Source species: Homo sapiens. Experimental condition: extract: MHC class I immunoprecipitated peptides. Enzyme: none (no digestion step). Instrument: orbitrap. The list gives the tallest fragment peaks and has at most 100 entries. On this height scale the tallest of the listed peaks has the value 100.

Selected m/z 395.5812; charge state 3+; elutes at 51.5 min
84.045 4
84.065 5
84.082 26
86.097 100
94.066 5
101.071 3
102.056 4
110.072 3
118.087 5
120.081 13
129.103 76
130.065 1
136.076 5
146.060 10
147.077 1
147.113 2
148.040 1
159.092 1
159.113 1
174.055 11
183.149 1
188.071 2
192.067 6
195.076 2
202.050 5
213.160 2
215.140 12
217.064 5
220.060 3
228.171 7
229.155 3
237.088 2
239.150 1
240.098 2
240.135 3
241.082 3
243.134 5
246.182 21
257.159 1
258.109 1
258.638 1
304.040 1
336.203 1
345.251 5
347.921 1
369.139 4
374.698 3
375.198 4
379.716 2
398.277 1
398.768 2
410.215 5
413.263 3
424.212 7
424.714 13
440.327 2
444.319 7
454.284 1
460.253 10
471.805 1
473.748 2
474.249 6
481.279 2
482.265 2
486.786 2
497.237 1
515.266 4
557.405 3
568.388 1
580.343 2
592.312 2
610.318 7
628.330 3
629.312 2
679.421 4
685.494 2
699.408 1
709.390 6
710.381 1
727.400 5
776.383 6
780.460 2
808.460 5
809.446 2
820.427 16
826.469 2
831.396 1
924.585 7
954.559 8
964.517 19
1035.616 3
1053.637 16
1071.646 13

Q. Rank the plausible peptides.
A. IEEQKIVVKV
How sure: 0.98

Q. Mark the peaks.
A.
- immonium E-H2O, 84.045
- immonium K-NH3, 84.082
- immonium L/I, 86.097
- immonium Q, 101.071
- immonium E, 102.056
- y1, 118.087
- a2, 215.140
- y2-H2O, 228.171
- y2-NH3, 229.155
- b2, 243.134
- y2, 246.182
- y3, 345.251
- y7-NH3++, 398.768
- KIVV internal, 440.327
- y4, 444.319
- y8++, 471.805
- y5, 557.405
- b5-H2O, 610.318
- b5, 628.330
- y6, 685.494
- y8-H2O, 924.585
- y9-H2O, 1053.637
- y9, 1071.646

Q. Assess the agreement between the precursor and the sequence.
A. Expected m/z 395.5798; deviation +3.5 ppm.